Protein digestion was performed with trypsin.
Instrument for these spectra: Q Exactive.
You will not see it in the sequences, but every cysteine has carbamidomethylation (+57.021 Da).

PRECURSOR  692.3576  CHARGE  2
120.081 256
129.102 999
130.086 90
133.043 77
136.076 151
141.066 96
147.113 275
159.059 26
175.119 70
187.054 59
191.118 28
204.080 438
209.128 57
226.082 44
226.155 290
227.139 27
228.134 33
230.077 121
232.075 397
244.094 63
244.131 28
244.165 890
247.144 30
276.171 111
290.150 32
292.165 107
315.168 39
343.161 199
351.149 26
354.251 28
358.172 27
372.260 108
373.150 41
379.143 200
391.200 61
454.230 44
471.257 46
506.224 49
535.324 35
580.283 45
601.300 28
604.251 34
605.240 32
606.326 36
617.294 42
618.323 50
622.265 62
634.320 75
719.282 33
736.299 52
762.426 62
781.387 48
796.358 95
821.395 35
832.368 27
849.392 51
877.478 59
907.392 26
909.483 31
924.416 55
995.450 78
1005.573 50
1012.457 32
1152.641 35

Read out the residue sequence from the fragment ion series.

The precursor appears at m/z 692.3576 with charge 2+; its neutral mass is 1382.701 Da.

The y-ion series, read from the C-terminus, with a start of 19.018 (water plus a proton):
y1 147.113: +128.095 = K
y2 244.165: +97.052 = P
y3 372.260: +128.095 = K
y4 535.324: +163.064 = Y
y? 877.478: +342.154 = a stretch of undetermined residues
y? 1005.573: +128.095 = K
y? 1152.641: +147.068 = F
Beyond the last y ion, up to the whole peptide (MH+): 231.07 = a gap consistent with A + C(+57.02)

b series, N-terminal residue first, counted from a proton (1.007):
b2 232.075: +231.068 = a gap consistent with A + C(+57.02)
b3 379.143: +147.068 = F
b5 622.265: +243.122 = a gap consistent with D + K, or R + S
b7 849.392: +227.127 = a gap consistent with A + R, or L/I + N, or Q + V
b8 1012.457: +163.065 = Y
Going from the last b ion to the whole peptide (MH+ minus water): 353.24 = a stretch of undetermined residues

Between the cleavages of b 622.265 and y 877.478, by the precursor mass: 115.03 = D

Sequence with mass gaps: [231.068 Da]FKD[227.127 Da]YKPK.

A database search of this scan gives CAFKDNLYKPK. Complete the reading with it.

231.068 Da is C(cam)A, whose residues add up to 231.068.
227.127 Da is NL, whose residues add up to 227.127.
Calculated mass 1382.702 Da; observed 1382.701 Da.

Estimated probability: 99%
Interpreted peaks: 120.08 [F immonium], 129.10 [y1-H2O+], 130.09 [y1-NH3+], 133.04 [a1+], 136.08 [Y immonium], 147.11 [y1+], 204.08 [a2+], 226.16 [y2-H2O+], 227.14 [y2-NH3+], 228.13 [int(NL)], 230.08 [int(DN)], 232.08 [b2+], 244.13 [int(KD)], 244.17 [y2+], 276.17 [int(FK)], 292.17 [int(YK)], 343.16 [int(DNL)], 351.15 [a3+], 354.25 [y3-H2O+], 358.17 [int(KDN)], 372.26 [y3+], 379.14 [b3+], 391.20 [int(FKD)], 471.26 [int(KDNL)], 506.22 [int(DNLY)], 535.32 [y4+], 604.25 [b5-H2O+], 605.24 [b5-NH3+], 622.27 [b5+], 719.28 [b6-NH3+], 821.40 [a7+], 832.37 [b7-NH3+], 849.39 [b7+], 877.48 [y7+], 1005.57 [y8+], 1012.46 [b8+], 1152.64 [y9+]
Probable second peptide in the scan: ENFAQSEYNQR, charge 2, m/z 693.31; its peaks: 175.12 [y1+], 244.09 [b2+], 580.28 [y4+], 796.36 [y6+], 924.42 [y7+], 995.45 [y8+]